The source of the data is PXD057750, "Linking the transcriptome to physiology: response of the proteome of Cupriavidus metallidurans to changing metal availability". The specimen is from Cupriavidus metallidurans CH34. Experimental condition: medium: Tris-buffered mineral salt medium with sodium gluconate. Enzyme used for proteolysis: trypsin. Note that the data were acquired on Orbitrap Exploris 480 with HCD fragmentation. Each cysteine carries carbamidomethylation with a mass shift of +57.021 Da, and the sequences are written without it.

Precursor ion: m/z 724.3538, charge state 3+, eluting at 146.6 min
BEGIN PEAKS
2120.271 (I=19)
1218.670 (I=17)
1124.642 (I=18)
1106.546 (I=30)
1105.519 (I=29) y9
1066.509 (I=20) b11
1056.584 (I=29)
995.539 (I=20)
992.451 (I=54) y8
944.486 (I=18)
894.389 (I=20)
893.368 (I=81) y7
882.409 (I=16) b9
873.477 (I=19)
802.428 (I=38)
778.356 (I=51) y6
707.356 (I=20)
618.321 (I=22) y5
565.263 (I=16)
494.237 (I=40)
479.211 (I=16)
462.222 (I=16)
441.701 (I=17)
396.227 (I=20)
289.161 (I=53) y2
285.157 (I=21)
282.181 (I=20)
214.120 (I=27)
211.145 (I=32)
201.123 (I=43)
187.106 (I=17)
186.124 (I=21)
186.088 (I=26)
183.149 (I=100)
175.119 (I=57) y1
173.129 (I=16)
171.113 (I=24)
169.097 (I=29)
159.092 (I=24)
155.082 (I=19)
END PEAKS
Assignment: YEGYGLAGAAIIVDCLTDNR
Certainty: highly likely
Molecular formula: C94H147N25O32S
Theoretical neutral mass: 2170.0365 Da
Cleavages seen: 8 of 19
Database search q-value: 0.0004
Source protein: Probable transcriptional regulatory protein Rmet_0785 (Rmet_0785, Q1LQA5)
Location: 87-106
Taxon: Cupriavidus metallidurans
Precursor neutral mass: 2170.040 Da
Order not fixed by the main ion series: Y1-A9, A10-I11, L16-D18